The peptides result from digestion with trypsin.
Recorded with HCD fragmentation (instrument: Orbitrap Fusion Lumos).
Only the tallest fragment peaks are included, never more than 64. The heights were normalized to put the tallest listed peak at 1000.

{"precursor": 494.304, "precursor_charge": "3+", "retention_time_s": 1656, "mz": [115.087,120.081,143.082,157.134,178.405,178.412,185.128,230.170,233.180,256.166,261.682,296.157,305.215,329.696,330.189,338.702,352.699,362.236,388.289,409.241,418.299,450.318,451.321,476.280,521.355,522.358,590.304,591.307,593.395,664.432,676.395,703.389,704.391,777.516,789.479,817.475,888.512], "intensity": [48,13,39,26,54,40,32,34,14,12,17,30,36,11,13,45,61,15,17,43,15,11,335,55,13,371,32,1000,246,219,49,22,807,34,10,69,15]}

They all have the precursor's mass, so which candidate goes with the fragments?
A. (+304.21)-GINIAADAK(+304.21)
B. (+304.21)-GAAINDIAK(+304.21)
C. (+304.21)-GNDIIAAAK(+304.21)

C fits best.

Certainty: 99%
Labelled peaks: [(115.087, "internal AA-CO"), (143.082, "internal AA"), (157.134, "internal IA-CO"), (185.128, "internal IA"), (256.166, "internal IAA"), (261.682, "y2++"), (305.215, "whole tag"), (362.236, "b1"), (451.321, "y1"), (476.280, "b2"), (522.358, "y2"), (591.307, "b3"), (593.395, "y3"), (664.432, "y4"), (676.395, "a4"), (704.391, "b4"), (777.516, "y5"), (789.479, "a5"), (817.475, "b5"), (888.512, "b6")]